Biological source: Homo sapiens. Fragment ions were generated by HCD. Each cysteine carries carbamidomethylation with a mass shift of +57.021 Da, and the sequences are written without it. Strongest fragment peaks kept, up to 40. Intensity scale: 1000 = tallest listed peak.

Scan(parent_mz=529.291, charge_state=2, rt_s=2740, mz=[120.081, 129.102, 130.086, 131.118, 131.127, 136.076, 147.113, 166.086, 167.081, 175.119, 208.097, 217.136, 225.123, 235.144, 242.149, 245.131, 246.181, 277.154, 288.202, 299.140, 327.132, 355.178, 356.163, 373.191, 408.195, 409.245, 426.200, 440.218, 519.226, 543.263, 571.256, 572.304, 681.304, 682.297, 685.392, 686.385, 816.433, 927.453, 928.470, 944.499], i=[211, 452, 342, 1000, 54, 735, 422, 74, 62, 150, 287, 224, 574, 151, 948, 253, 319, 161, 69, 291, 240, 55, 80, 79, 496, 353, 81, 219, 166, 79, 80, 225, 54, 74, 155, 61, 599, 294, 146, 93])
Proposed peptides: {"IQMLYYVK": "99%"}
PTMs: none | Cleavages seen: 7 of 7 | From protein: Histamine N-methyltransferase (HNMT, P50135) | Residues: 142-149 | Organism: Homo sapiens | Neutral mass: 1056.567 Da | Order not shown by the fragments: none
Interpreted peaks: 147.113: y1 +K; 246.181: y2 +V; 409.245: y3 +Y; 572.304: y4 +Y; 685.392: y5 +L; 816.433: y6 +M; 944.499: y7 +Q; 242.149: b2 +IQ; 373.191: b3 +M; 129.102: y1-H2O; 130.086: y1-NH3; 225.123: b2-NH3; 355.178: b3-H2O; 356.163: b3-NH3; 217.136: ML-CO internal; 245.131: ML internal; 277.154: LY internal; 299.140: YY-CO internal; 327.132: YY internal; 408.195: MLY internal; 426.200: YYV internal; 440.218: LYY internal; 571.256: MLYY internal; 136.076: Imm-Y